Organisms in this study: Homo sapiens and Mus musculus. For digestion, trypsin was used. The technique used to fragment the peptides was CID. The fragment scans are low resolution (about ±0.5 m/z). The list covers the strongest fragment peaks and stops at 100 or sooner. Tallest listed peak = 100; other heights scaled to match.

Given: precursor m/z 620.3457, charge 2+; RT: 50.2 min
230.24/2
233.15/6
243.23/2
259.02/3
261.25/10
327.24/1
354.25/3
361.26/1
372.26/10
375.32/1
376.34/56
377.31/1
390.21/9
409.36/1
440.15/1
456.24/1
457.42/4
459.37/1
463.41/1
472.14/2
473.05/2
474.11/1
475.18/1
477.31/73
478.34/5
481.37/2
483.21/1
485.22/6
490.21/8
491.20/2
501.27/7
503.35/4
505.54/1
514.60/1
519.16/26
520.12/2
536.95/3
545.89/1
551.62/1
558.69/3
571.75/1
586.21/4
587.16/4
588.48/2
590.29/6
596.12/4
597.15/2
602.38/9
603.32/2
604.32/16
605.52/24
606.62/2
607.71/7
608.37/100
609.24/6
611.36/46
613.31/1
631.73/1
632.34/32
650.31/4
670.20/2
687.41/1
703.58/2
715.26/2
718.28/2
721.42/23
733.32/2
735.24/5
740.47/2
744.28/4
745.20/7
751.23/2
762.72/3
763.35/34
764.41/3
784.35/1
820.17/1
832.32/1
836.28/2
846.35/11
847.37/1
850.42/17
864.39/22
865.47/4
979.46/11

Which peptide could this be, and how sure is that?
#1 FLEEIMTK[TMT6plex] | 0.99

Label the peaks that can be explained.
233.15 (a(2)), 261.25 (b(2)), 372.26 (b(3)-H2O), 376.34 (y(1)), 377.31 (y(1) iso1), 390.21 (b(3)), 477.31 (y(2)), 478.34 (y(2) iso1), 490.21 (y(6) 2+), 501.27 (b(4)-H2O), 519.16 (b(4)), 520.12 (b(4) iso1), 590.29 (y(3)-H2O), 604.32 (a(5)), 608.37 (y(3)), 609.24 (y(3) iso1), 611.36 (precursor-H2O 2+), 632.34 (b(5)), 721.42 (y(4)), 763.35 (b(6)), 764.41 (b(6) iso1), 846.35 (b(7)-H2O), 847.37 (b(7)-H2O iso1), 850.42 (y(5)), 864.39 (b(7)), 865.47 (b(7) iso1), 979.46 (y(6))